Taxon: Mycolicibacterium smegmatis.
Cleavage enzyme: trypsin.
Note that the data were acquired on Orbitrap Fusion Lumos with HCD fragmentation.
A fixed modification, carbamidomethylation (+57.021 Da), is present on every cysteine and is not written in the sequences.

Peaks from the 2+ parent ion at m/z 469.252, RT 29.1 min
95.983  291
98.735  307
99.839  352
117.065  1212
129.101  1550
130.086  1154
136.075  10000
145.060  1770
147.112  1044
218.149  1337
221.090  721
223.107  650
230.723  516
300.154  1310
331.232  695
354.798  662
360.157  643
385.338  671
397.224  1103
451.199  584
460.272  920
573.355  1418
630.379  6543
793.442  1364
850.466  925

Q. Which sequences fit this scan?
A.
  SGYGLEIAK (0.99)

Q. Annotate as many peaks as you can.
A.
m/z 147.112: y1
m/z 218.149: y2
m/z 331.232: y3
m/z 460.272: y4
m/z 573.355: y5
m/z 630.379: y6
m/z 793.442: y7
m/z 397.224: y7 2+
m/z 850.466: y8
m/z 145.060: b2
m/z 129.101: y1-H2O
m/z 130.086: y1-NH3
m/z 117.065: a2
m/z 221.090: internal GY
m/z 300.154: internal GLE
m/z 136.075: imm(Y)